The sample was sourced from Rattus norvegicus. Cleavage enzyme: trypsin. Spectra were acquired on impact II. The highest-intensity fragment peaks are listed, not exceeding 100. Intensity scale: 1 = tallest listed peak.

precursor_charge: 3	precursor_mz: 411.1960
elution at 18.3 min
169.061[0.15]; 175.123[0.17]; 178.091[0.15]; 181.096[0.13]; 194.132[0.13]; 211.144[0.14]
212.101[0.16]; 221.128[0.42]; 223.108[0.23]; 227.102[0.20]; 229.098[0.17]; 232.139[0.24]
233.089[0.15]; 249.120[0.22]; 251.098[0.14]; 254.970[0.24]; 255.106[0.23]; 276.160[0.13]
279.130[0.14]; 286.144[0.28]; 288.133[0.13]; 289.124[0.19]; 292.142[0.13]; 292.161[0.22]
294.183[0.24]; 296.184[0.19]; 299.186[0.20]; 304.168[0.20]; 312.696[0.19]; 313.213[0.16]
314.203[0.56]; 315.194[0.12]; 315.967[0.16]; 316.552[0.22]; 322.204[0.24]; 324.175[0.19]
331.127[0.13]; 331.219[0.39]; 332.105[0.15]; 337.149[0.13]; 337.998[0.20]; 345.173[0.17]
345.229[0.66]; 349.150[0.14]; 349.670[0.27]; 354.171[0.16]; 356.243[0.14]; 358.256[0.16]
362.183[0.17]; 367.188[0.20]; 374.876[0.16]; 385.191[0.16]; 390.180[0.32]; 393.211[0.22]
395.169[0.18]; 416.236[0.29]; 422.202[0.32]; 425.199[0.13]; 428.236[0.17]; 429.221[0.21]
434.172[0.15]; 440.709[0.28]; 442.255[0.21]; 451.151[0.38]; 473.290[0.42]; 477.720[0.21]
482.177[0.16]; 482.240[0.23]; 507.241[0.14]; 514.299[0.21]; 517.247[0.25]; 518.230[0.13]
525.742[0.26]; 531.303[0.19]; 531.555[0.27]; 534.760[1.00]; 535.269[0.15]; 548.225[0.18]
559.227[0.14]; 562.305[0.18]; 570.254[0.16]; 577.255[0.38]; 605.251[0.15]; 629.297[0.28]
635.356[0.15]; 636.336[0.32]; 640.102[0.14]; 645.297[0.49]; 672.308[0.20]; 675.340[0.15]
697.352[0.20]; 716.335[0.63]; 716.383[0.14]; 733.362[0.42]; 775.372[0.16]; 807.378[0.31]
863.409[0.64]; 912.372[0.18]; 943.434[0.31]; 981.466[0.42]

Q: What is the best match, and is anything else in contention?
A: YSTFATDDRR [near certain]

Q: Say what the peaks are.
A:
331.219 y2
733.362 y6
367.188 y6^2
440.709 y7^2
981.466 y8
534.760 y9^2
251.098 b2
570.254 b5
428.236 y3-H2O
429.221 y3-NH3
645.297 y5-NH3
716.335 y6-NH3
863.409 y7-NH3
482.240 y8-H2O^2
525.742 y9-H2O^2
233.089 b2-H2O
223.108 a2
332.105 internal TDD

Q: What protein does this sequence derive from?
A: Enoyl-CoA hydratase, mitochondrial (Echs1, P14604), residues 264 to 273.

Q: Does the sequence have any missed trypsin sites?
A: The missed-cleavage count is 1, with no cut after R9.